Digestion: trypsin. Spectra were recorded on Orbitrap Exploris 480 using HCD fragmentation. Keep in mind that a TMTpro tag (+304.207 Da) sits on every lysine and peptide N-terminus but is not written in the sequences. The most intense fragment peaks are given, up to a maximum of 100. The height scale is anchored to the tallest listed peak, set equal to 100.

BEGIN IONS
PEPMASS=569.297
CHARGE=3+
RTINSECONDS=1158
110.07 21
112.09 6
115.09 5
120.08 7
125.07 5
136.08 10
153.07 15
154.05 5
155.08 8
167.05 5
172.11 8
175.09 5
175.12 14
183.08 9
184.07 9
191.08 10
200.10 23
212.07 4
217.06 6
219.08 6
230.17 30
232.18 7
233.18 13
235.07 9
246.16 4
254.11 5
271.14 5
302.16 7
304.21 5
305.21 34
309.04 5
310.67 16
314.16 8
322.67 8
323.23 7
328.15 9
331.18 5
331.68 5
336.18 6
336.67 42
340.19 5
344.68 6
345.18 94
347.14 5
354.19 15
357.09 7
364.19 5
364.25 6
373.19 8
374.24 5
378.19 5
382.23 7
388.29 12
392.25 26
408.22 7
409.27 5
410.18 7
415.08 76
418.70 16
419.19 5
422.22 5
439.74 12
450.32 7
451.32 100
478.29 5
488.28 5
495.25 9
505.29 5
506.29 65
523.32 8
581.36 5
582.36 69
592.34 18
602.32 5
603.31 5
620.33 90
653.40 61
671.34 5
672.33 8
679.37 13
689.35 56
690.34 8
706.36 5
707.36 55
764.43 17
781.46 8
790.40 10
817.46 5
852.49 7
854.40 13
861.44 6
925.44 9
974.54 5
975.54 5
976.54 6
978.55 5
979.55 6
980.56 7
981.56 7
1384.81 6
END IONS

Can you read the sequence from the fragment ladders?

The precursor at m/z 569.297 with charge 3+ has a neutral mass of 1704.869 Da.

y ladder (C-terminus first), start = water + proton (19.018):
y1 451.32: +432.30 = K(+304.21)
y2 582.36: +131.04 = M
y3 653.40: +71.04 = A
y4 781.46: +128.06 = Q
y5 852.49: +71.03 = A
What is left from the last y ion to MH+: 853.39 = a stretch that the mass alone does not identify

b series, N-terminal end first, starting from the mass of a proton (1.007):
b1 392.25: +391.24 = S with the terminal +304.21
b2 506.29: +114.04 = N
b3 620.33: +114.04 = N
b4 707.36: +87.03 = S
b5 854.40: +147.04 = M(+15.99)
b6 925.44: +71.04 = A

The peptide matched here is SNNSM[Oxidation]AQAMK; its mass is calculated as 1704.878 Da.

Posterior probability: 0.99
Fragment annotation: 451.32 is y1, 620.33 is b3, 582.36 is y2, 506.29 is b2, 653.40 is y3, 689.35 is b4-18, 707.36 is b4, 305.21 is cleaved tag, 392.25 is b1, 200.10 is int(AQ), 592.34 is a3, 764.43 is y4-17, 854.40 is b5, 679.37 is a4, 790.40 is b5-64, 191.08 is int(M[Oxidation]A-28), 925.44 is b6, 235.07 is int(SM[Oxidation]), 172.11 is int(AQ-28), 781.46 is y4, 852.49 is y5, 861.44 is b6-64, 219.08 is int(M[Oxidation]A), 217.06 is int(SM[Oxidation]-18), 364.25 is a1, 488.28 is b2-18, 347.14 is int(M[Oxidation]AQ), 478.29 is a2, 602.32 is b3-18, 603.31 is b3-17, 271.14 is int(AQA)